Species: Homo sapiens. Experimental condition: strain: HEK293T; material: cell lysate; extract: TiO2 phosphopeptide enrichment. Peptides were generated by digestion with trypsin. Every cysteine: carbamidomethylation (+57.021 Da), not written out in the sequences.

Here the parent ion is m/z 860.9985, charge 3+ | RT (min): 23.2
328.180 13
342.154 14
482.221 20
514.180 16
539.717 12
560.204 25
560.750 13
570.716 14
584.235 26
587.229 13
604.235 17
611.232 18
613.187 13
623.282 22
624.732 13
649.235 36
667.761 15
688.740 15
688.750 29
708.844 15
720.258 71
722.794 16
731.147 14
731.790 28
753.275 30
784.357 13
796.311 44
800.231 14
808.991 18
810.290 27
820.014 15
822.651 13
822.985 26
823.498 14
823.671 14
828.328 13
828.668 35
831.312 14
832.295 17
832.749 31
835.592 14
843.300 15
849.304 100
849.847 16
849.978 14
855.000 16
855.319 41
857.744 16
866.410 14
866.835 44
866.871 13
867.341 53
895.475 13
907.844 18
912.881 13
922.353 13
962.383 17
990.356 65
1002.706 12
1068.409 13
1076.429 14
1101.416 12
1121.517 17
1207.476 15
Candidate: TEGDEEAEEEQEENLEASGDY[Phospho]K
Probability: 0.75
Also possible: TEGDEEAEEEQEENLEAS[Phospho]GDYK [0.15]
Protein: X-ray repair cross-complementing protein 6 (XRCC6, P12956)
Protein positions: 10-31
Measured neutral mass: 2579.974 Da
Peak assignments for the first candidate:
328.180 13 ?
342.154 14 ?
482.221 20 ?
514.180 16 b5-H2O
539.717 12 ?
560.204 25 ?
560.750 13 ?
570.716 14 ?
584.235 26 ?
587.229 13 ?
604.235 17 ?
611.232 18 ?
613.187 13 ?
623.282 22 ?
624.732 13 ?
649.235 36 ?
667.761 15 y11++
688.740 15 ?
688.750 29 ?
708.844 15 ?
720.258 71 y6
722.794 16 y12-H2O++
731.147 14 ?
731.790 28 y12++
753.275 30 ?
784.357 13 ?
796.311 44 y13++
800.231 14 ?
808.991 18 ?
810.290 27 ?
820.014 15 ?
822.651 13 ?
822.985 26 ?
823.498 14 ?
823.671 14 ?
828.328 13 precursor-H3PO4+++
828.668 35 precursor-H3PO4+++ 13C
831.312 14 ?
832.295 17 ?
832.749 31 ?
835.592 14 ?
843.300 15 b8-H2O
849.304 100 y7
849.847 16 ?
849.978 14 ?
855.000 16 precursor-H2O+++
855.319 41 precursor-NH3+++
857.744 16 ?
866.410 14 ?
866.835 44 ?
866.871 13 ?
867.341 53 ?
895.475 13 ?
907.844 18 ?
912.881 13 ?
922.353 13 ?
962.383 17 y8
990.356 65 b9
1002.706 12 ?
1068.409 13 ?
1076.429 14 y9
1101.416 12 ?
1121.517 17 ?
1207.476 15 ?